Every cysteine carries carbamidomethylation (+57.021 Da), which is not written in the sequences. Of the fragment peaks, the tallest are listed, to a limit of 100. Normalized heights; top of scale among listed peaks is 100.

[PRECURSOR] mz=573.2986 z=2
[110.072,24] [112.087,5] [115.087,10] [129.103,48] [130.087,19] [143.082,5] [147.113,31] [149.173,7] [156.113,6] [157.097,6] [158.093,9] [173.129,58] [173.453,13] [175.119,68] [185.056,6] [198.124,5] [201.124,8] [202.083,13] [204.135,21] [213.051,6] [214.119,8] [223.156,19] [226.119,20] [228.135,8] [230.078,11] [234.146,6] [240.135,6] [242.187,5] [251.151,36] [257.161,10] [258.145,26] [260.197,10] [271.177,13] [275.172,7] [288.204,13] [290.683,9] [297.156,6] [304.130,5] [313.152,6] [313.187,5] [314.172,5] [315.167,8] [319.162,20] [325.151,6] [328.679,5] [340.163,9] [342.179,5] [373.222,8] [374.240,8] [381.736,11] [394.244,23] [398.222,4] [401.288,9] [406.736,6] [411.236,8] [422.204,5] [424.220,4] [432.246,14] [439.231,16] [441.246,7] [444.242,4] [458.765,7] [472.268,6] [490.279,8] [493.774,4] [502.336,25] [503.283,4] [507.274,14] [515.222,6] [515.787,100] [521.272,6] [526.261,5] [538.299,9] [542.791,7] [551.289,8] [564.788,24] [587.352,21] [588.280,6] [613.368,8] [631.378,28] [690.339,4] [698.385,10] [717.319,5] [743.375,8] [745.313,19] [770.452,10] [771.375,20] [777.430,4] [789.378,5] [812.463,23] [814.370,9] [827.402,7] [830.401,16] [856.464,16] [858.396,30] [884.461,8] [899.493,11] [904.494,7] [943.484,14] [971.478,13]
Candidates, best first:
#1 DNERETIIR (confidence 0.99)
Mods: none | Chemical formula: C46H80N16O18 | Precursor error: -0.9 ppm | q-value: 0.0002 | From protein: ATP--cob(I)alamin adenosyltransferase (HMPREF0397_1337, D5RDQ2) | Species: Fusobacterium nucleatum | Residues the ladder does not order: none
Fragment ions: 515.79 (y8^2), 175.12 (y1), 858.40 (b7), 631.38 (y5), 502.34 (y4), 564.79 (precursor-NH3^2), 394.24 (y6^2), 745.31 (b6), 830.40 (a7), 943.48 (a8), 507.27 (y8-NH3^2), 271.18 (y2-NH3), 971.48 (b8), 288.20 (y2), 202.08 (a2), 230.08 (b2), 899.49 (y7-NH3), 770.45 (y6-NH3), 158.09 (y1-NH3), 401.29 (y3), 613.37 (y5-H2O), 458.77 (y7^2), 515.22 (b4), 213.05 (b2-NH3), 112.09 (imm(R-NH3)), 717.32 (a6)

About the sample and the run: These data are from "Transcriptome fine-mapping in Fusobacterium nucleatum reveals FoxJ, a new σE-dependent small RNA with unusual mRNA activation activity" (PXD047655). Sample organism: Fusobacterium nucleatum subsp. nucleatum ATCC 23726. The protease used was trypsin. Spectra from Orbitrap Fusion, fragmentation method HCD.